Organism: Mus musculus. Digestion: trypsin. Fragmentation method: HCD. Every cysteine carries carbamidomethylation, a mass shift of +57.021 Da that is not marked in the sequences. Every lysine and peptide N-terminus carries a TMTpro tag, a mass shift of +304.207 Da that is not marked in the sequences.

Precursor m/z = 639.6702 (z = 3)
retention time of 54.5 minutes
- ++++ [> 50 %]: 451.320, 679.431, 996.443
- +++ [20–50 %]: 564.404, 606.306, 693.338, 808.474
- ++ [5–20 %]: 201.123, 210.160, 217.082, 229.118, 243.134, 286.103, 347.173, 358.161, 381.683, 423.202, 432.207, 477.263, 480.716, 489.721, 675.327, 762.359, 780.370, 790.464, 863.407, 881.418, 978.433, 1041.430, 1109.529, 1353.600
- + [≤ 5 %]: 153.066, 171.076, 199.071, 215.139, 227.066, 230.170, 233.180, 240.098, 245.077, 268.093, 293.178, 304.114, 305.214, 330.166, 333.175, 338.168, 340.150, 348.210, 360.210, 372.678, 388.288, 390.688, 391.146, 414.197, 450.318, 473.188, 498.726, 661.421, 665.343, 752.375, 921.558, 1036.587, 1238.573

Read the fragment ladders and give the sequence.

Taking the precursor at m/z 639.6702 with its charge of 3+, we get a neutral mass of 1915.989 Da.

y-ion series, C-terminus onward, starting at 19.018 (water plus a proton):
y1 451.320: +432.302 = K(+304.21)
y2 564.404: +113.084 = L/I
y3 679.431: +115.027 = D
y4 808.474: +129.043 = E
y5 921.558: +113.084 = L/I
y6 1036.587: +115.029 = D
Between the last y ion and the whole peptide (MH+): 880.41 = a gap of unknown composition

b ladder (N-terminus first), start = proton (1.007):
b2 477.263: +476.256 = perhaps D + G, after taking off the terminal +304.21 (order unknown)
b3 606.306: +129.043 = E
b4 693.338: +87.032 = S
b5 780.370: +87.032 = S
b6 881.418: +101.048 = T
b7 996.443: +115.025 = D
b8 1109.529: +113.086 = L/I
b9 1238.573: +129.044 = E
b10 1353.600: +115.027 = D
Mass difference, last b ion to MH+ minus H2O: 545.39 = perhaps K(+304.21) + L/I (order unknown)

So far the sequence reads {476.256}ESSTDLEDLK, with masses in place of the unread parts. L is written for L/I.

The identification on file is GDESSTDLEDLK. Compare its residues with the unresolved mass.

476.256: [+304.2071]-GD, 476.256 by calculation
Whole peptide: calculated 1915.987 Da, measured 1915.989.

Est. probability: 99%
What each peak is:
451.320: y1
564.404: y2
679.431: y3
808.474: y4
921.558: y5
1036.587: y6
477.263: b2
606.306: b3
693.338: b4
780.370: b5
881.418: b6
996.443: b7
1109.529: b8
1238.573: b9
1353.600: b10
661.421: y3-H2O
790.464: y4-H2O
675.327: b4-H2O
762.359: b5-H2O
863.407: b6-H2O
978.433: b7-H2O
665.343: a4
752.375: a5
199.071: ES-H2O internal
201.123: DL-CO internal
215.139: LE-CO internal
217.082: ES internal
227.066: DE-H2O internal
229.118: DL internal
243.134: LE internal
245.077: DE internal
286.103: ESS-H2O internal
304.114: ESS internal
330.166: TDL internal
340.150: DLE-H2O internal
358.161: DLE internal
391.146: SSTD internal
473.188: DLED internal
305.214: cleaved tag